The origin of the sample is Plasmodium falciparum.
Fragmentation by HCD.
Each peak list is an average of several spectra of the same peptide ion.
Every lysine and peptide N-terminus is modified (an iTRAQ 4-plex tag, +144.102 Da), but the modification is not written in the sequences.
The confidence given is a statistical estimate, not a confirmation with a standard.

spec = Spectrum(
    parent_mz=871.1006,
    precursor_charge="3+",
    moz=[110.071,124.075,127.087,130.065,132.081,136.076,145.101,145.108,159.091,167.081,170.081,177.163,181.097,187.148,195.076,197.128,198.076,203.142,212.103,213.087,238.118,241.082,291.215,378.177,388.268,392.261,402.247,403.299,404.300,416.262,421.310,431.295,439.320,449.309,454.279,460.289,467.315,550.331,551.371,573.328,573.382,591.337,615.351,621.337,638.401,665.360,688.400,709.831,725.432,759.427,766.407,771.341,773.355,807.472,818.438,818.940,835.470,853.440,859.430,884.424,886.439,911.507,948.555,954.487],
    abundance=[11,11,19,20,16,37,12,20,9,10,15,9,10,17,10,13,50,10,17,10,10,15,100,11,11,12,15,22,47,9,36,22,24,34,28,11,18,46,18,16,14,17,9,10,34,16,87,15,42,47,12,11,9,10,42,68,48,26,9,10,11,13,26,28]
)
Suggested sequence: TTLLDFIMGGPM[+15.9949]GYTSTDTGTK
Estimated confidence: favoured, 75%
Close rivals: TTLLDFIM[+15.9949]GGPMGYTSTDTGTK, outside chance, 25%
Same sequence; the site is what is uncertain.
Assignments, assuming the first: 291.22 y1, 688.40 b5, 835.47 b6, 550.33 y4, 136.08 Y immonium, 954.49 y8, 948.56 b7, 853.44 y7, 145.11 whole tag, 212.10 int. GGP, 665.36 y5, 709.83 y12^2, 392.26 y2, 766.41 y6, 460.29 b3, 807.47 a6